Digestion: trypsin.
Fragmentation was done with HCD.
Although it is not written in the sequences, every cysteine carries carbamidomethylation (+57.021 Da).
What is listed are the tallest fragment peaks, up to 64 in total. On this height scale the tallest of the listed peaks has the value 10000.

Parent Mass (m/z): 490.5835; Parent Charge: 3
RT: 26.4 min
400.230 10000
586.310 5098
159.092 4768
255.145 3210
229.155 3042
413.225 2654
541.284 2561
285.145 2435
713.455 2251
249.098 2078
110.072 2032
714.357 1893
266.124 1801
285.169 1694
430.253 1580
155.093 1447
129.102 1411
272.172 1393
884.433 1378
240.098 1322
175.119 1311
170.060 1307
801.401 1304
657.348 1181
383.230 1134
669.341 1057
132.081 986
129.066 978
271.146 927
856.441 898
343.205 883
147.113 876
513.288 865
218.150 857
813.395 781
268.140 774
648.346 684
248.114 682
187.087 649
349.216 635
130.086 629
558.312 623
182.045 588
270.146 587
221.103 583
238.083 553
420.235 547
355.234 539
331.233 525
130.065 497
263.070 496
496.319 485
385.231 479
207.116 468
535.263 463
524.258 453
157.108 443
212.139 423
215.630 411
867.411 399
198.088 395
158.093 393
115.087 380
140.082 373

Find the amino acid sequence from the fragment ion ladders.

Since the precursor at m/z 490.5835 has charge 3+, its neutral mass is 1468.729 Da.

Reading the y ions from the C-terminus, with water plus a proton (19.018) as the start:
y1 175.119: +156.101 = R
y2 272.172: +97.053 = P
y3 343.205: +71.033 = A
y4 400.230: +57.025 = G
y5 586.310: +186.080 = W
y6 657.348: +71.038 = A
y8 801.401: +144.053 = possibly G + S
Final y -> MH+: 668.33 = an unresolved gap

b ladder, read from the N-terminal end, beginning with a proton (1.007):
b2 285.169: +284.162 = possibly Q + R
b3 413.225: +128.056 = Q
b4 541.284: +128.059 = Q
b5 669.341: +128.057 = Q
b7 813.395: +144.054 = possibly G + S
b8 884.433: +71.038 = A

Together the steps give <284.162>QQQ<144.054>AWGAPR, with each open stretch written as its mass.

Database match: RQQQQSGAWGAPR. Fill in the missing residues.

284.162 Da is RQ, whose residues add up to 284.160.
144.054 Da is SG, whose residues add up to 144.053.
Its calculated mass is 1468.728 Da, and the precursor gives 1468.729.

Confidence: confident
Interpreted peaks:
175.12 → y1
272.17 → y2
343.21 → y3
400.23 → y4
586.31 → y5
657.35 → y6
801.40 → y8
285.17 → b2
413.23 → b3
207.12 → b3^2+
541.28 → b4
271.15 → b4^2+
669.34 → b5
813.40 → b7
884.43 → b8
157.11 → y1-H2O
158.09 → y1-NH3
255.15 → y2-NH3
285.15 → y5-NH3^2+
268.14 → b2-NH3
524.26 → b4-NH3
867.41 → b8-NH3
385.23 → a3
513.29 → a4
856.44 → a8
129.07 → internal GA
159.09 → imm(W)